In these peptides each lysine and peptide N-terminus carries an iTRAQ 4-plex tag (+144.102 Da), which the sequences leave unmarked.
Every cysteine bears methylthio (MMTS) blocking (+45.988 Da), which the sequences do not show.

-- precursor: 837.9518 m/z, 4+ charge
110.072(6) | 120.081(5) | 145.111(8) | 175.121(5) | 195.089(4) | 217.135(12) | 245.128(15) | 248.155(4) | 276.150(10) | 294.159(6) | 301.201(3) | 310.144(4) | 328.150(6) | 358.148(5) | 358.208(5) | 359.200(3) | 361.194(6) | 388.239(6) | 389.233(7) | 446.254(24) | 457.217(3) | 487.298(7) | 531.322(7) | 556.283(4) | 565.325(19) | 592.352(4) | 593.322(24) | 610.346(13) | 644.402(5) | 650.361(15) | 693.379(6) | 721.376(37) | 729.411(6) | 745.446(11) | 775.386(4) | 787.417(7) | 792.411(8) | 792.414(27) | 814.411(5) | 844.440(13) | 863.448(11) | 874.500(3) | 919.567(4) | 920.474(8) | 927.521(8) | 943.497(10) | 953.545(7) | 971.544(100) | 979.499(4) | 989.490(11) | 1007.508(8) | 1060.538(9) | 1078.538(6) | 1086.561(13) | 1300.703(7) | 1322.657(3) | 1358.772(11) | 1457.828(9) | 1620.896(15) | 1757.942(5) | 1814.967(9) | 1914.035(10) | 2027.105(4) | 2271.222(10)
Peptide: MLGFQAAGSAPFIVGHYVKDPETIATAIR
ID confidence: almost certain, 99%
Close rivals: -
Molecular formula: C148[13C]6H242N38[15N]2O41S
Monoisotopic mass: 3347.7944 Da
Precursor error: -4.9 ppm
Intensity explained: 79%
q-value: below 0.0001
Protein: Threonine synthase (DN052_05870, A0A2W1KL07)
Protein positions: 239-267
Organism: Acidithiobacillus ferrooxidans
Observed mass: 3347.778 Da
Peak assignments:
y9+: 971.544
b5+: 721.376
b6+: 792.414
b4+: 593.322
b3+: 446.254
a4+: 565.325
internal-YVKD: 650.361
internal-PF: 245.128
y13+: 1620.896
y10+: 1086.561
b7+: 863.448
b9-H2O+: 989.490
y7+: 745.446
y11+: 1358.772
y19+: 2271.222
b1+: 276.150
y16+: 1914.035
y15+: 1814.967
y12+: 1457.828
b10-H2O+: 1060.538
b8+: 920.474
b9+: 1007.508
y9-H2O+: 953.545
internal-VKD: 487.298
b2+: 389.233
y5+: 531.322
a5+: 693.379
b10+: 1078.538
imm. H: 110.072
y12++: 729.411
internal-PET: 328.150
internal-GHY: 358.148
y1+: 175.121
internal-PFI: 358.208
y14+: 1757.942
y6+: 644.402
imm. F: 120.081
y17+: 2027.105
b6-NH3+: 775.386
a1+: 248.155
b12+: 1322.657
y8+: 874.500
internal-VGHY: 457.217

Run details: Source organism: Acidithiobacillus ferrooxidans ATCC 53993. Sample details: strain: ATCC 53993; material: cells; itraq mix: control (114), adapted to 100 mM CdSO4 (115), 60 min shock in 75 mM CdSO4 (116). Peptides were produced with trypsin as the protease. Tandem mass spectra were obtained on TripleTOF 5600.